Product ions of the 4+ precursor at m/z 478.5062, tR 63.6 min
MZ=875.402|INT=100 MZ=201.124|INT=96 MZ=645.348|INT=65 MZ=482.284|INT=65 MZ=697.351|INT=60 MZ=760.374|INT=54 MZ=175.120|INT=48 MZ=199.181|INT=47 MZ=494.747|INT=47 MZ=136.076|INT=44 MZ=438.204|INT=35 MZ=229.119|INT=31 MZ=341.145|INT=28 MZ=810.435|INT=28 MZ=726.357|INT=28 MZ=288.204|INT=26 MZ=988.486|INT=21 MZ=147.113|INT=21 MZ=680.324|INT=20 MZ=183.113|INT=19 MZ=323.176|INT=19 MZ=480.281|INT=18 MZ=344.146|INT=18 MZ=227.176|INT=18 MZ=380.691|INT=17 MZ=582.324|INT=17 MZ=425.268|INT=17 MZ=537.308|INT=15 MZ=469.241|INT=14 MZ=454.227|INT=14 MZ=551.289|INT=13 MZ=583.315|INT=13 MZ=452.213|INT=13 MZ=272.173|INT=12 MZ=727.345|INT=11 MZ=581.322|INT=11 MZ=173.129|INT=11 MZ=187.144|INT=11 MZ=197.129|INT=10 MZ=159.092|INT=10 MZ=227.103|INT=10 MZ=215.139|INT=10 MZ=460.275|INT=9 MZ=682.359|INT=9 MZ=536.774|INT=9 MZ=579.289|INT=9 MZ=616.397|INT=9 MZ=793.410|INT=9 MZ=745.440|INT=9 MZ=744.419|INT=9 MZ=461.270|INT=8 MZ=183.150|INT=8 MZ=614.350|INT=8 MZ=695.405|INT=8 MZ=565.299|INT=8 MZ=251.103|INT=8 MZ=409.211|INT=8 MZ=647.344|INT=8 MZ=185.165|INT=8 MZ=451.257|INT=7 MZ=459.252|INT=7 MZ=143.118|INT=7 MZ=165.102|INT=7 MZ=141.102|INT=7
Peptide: DLKPENILLDDYGHIR
Confidence: 99%
Modifications: none
Mass error: +3.1 ppm
Explained intensity: 72%
Stretches of unproven order: D1-L2, K3-E5
Peaks accounted for:
MZ=875.402|INT=100 [y7] MZ=201.124|INT=96 [a2] MZ=645.348|INT=65 [y5] MZ=482.284|INT=65 [y4] MZ=697.351|INT=60 [b6] MZ=760.374|INT=54 [y6] MZ=175.120|INT=48 [y1] MZ=199.181|INT=47 [int(IL-CO)] MZ=494.747|INT=47 [y8++] MZ=136.076|INT=44 [immonium Y] MZ=438.204|INT=35 [y7++] MZ=229.119|INT=31 [b2] MZ=341.145|INT=28 [int(PEN)] MZ=810.435|INT=28 [b7] MZ=726.357|INT=28 [none] MZ=288.204|INT=26 [y2] MZ=988.486|INT=21 [y8] MZ=147.113|INT=21 [none] MZ=680.324|INT=20 [b6-NH3] MZ=183.113|INT=19 [none] MZ=323.176|INT=19 [y5++] MZ=480.281|INT=18 [none] MZ=344.146|INT=18 [int(LDD)] MZ=227.176|INT=18 [int(IL)] MZ=380.691|INT=17 [y6++] MZ=582.324|INT=17 [none] MZ=425.268|INT=17 [y3] MZ=537.308|INT=15 [none] MZ=469.241|INT=14 [int(KPEN)] MZ=454.227|INT=14 [int(PENI)] MZ=551.289|INT=13 [y9++] MZ=583.315|INT=13 [b5] MZ=452.213|INT=13 [none] MZ=272.173|INT=12 [none] MZ=727.345|INT=11 [none] MZ=581.322|INT=11 [none] MZ=173.129|INT=11 [none] MZ=187.144|INT=11 [none] MZ=197.129|INT=10 [none] MZ=159.092|INT=10 [none] MZ=227.103|INT=10 [int(PE)] MZ=215.139|INT=10 [none] MZ=460.275|INT=9 [none] MZ=682.359|INT=9 [none] MZ=536.774|INT=9 [none] MZ=579.289|INT=9 [none] MZ=616.397|INT=9 [none] MZ=793.410|INT=9 [b7-NH3] MZ=745.440|INT=9 [none] MZ=744.419|INT=9 [none] MZ=461.270|INT=8 [none] MZ=183.150|INT=8 [none] MZ=614.350|INT=8 [none] MZ=695.405|INT=8 [none] MZ=565.299|INT=8 [b5-H2O] MZ=251.103|INT=8 [none] MZ=409.211|INT=8 [none] MZ=647.344|INT=8 [none] MZ=185.165|INT=8 [none] MZ=451.257|INT=7 [none] MZ=459.252|INT=7 [none] MZ=143.118|INT=7 [none] MZ=165.102|INT=7 [none] MZ=141.102|INT=7 [none]

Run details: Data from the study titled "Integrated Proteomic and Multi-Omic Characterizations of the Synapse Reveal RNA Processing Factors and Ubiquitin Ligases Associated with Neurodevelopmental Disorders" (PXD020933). Organisms in this study: Homo sapiens and Mus musculus. Recorded for this sample: strain: hiPSC-derived induced neurons; material: induced neurons; time: 3 weeks; extract: postsynaptic density fraction. Cleaved with trypsin. Acquisition: HCD on Q Exactive.